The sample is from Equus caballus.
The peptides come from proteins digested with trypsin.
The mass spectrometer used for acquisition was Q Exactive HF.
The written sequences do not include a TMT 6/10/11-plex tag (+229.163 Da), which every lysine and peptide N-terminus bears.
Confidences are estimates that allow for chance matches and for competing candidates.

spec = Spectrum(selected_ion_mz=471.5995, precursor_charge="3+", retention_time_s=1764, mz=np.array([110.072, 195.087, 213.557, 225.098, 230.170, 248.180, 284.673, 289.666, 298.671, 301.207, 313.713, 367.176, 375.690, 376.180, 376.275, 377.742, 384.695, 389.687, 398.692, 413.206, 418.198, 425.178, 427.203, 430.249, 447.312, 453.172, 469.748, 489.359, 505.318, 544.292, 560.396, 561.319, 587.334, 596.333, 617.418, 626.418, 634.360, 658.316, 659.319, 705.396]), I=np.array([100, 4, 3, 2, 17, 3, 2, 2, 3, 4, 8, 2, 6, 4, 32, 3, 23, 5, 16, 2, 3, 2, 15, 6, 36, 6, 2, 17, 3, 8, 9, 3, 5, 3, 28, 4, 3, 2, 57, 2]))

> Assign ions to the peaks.
376.275 y(1), 447.312 y(2), 560.396 y(3), 617.418 y(4), 377.742 y(5)^2, 301.207 b(1), 430.249 b(2), 544.292 b(3), 659.319 b(4), 398.692 b(5)^2, 427.203 b(6)^2, 389.687 b(5)-H2O^2, 418.198 b(6)-H2O^2, 195.087 HG internal, 110.072 imm. H, 230.170 intact tag

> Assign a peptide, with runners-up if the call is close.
{"AENDHGIAK": 0.99}

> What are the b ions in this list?
b1, b2, b3, b4, b5 and b6.

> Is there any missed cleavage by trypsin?
Zero.

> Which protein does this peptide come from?
Titin (TTN, A0A5F5PKC5), residues 15673 to 15681.

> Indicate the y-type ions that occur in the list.
y1, y2, y3, y4 and y5.